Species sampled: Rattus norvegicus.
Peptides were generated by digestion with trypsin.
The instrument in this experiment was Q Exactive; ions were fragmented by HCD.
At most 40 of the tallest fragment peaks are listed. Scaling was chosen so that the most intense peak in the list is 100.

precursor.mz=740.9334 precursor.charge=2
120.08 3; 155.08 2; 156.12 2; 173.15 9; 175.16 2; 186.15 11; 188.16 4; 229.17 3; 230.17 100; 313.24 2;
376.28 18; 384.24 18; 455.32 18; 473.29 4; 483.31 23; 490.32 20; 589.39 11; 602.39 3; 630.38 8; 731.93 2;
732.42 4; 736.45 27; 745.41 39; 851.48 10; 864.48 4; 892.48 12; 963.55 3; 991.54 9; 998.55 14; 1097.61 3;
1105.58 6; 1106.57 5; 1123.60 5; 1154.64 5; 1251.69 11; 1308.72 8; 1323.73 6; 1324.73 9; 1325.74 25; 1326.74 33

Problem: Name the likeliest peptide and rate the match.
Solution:
1) [+229.1629]-PGVFDFVNK[+229.1629]: secure, 99%

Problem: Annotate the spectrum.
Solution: 120.08: immonium F; 230.17: intact tag; 376.28: y1+; 384.24: b2+; 455.32: a3+; 473.29: y2-NH3+; 483.31: b3+; 490.32: y2+; 589.39: y3+; 602.39: a4+; 630.38: b4+; 731.93: p-H2O++; 732.42: p-NH3++; 736.45: y4+; 745.41: b5+; 851.48: y5+; 864.48: a6+; 892.48: b6+; 963.55: a7+; 991.54: b7+; 998.55: y6+; 1097.61: y7+; 1105.58: b8+; 1154.64: y8+

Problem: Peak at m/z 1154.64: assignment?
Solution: The peak at m/z 1154.64 is the ion y8+, which here means the last 8 residues (GVFDFVNK), charge 1+.